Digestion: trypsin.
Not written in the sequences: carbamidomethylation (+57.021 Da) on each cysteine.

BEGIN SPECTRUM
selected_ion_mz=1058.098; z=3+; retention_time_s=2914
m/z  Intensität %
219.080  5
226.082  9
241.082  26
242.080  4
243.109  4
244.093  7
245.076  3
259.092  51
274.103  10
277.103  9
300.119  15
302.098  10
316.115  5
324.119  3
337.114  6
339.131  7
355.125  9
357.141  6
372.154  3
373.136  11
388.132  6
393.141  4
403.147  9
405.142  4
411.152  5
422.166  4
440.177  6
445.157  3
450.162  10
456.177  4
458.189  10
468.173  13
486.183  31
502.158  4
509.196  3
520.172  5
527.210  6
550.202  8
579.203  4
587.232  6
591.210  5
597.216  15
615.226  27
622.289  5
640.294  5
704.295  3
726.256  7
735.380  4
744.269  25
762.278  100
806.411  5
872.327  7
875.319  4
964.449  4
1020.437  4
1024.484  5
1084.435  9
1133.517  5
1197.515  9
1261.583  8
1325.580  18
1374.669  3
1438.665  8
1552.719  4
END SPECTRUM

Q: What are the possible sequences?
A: DGEAM[Oxidation]ALENHLQLNDENEENQPDSGEEE
Match confidence: almost certain, 99%
Runners-up: none in contention

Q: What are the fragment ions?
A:
277.103	y2
550.202	y5
762.278	y7
302.098	b3
373.136	b4
520.172	b5
591.210	b6
704.295	b7
1084.435	b10
1197.515	b11
1325.580	b12
1438.665	b13
1552.719	b14
1020.437	b18^2
259.092	y2-18
388.132	y3-18
445.157	y4-18
744.269	y7-18
872.327	y8-18
355.125	b4-18
456.177	b5-64
502.158	b5-18
527.210	b6-64
640.294	b7-64
1133.517	b11-64
1261.583	b12-64
1374.669	b13-64
274.103	a3
219.080	AM[Oxidation] internal
226.082	EN-18 internal
243.109	NQ internal
244.093	EN internal
245.076	DE internal
300.119	PDS internal
316.115	GEE internal
357.141	PDSG internal
372.154	ENQ internal
403.147	SGEE internal
405.142	GEAM[Oxidation] internal
486.183	PDSGE internal
615.226	PDSGEE internal

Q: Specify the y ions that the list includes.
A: y2, y5 and y7.

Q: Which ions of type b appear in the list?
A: b3, b4, b5, b6, b7, b10, b11, b12, b13, b14 and b18.

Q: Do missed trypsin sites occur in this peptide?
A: It has none.